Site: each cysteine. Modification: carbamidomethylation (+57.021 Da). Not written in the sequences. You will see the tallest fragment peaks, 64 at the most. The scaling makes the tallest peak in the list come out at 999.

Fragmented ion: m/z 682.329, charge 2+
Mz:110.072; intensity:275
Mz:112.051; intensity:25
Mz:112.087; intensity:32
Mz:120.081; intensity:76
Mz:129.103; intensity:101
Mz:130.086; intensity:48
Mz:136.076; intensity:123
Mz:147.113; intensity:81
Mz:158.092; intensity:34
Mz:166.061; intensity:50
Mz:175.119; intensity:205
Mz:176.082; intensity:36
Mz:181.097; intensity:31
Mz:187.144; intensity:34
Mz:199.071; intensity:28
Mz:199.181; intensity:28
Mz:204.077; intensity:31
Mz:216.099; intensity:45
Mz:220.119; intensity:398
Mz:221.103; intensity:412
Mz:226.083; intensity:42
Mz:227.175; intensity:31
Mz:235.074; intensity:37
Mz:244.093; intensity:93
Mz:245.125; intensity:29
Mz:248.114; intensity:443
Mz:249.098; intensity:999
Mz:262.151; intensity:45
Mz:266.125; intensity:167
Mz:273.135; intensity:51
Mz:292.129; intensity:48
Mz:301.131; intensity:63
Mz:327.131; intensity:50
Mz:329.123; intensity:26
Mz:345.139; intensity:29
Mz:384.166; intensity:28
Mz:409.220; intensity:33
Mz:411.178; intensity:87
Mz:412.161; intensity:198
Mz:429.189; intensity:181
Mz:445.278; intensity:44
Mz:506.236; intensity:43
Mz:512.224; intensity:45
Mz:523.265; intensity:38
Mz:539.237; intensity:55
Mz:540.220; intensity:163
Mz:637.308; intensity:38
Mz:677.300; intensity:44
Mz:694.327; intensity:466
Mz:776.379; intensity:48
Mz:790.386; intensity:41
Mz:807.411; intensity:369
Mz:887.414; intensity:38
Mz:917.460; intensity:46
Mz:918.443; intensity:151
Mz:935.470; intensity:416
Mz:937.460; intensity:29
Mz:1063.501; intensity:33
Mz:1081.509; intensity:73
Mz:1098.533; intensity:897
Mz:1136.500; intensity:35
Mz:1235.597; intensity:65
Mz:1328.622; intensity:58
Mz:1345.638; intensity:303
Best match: QHYQLGNNFSR, 99%
Modifications: none; Explained intensity: 72%; Bonds covered: 10 of 10; Observed mass: 1362.643 Da; Stretches of unproven order: none
Labelled peaks: {"110.072": "imm. H", "112.087": "imm. R-17", "120.081": "imm. F", "136.076": "imm. Y", "158.092": "y1-17", "175.119": "y1", "245.125": "y2-17", "248.114": "b2-18", "249.098": "b2-17", "262.151": "y2", "266.125": "b2", "273.135": "int. HY-28", "292.129": "int. YQ", "301.131": "int. HY", "409.220": "y3", "411.178": "b3-18", "412.161": "b3-17", "429.189": "b3", "506.236": "y4-17", "523.265": "y4", "539.237": "b4-18", "540.220": "b4-17", "637.308": "y5", "677.300": "y6-17", "694.327": "y6", "790.386": "y7-17", "807.411": "y7", "917.460": "y8-18", "918.443": "y8-17", "935.470": "y8", "1081.509": "y9-17", "1098.533": "y9", "1235.597": "y10"}

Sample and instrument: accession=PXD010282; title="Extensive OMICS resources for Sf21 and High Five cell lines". The study's record names Spodoptera frugiperda and Trichoplusia ni. Recorded for this sample: strain: Sf21; material: cells; extract: tryptic peptides, high pH reversed-phase prefractionated; method: MaxQuant Andromeda peak list, HCD FTMS. Proteolytic enzyme: trypsin. Where isotope peaks gave a fragment's charge, it was converted to its singly charged m/z.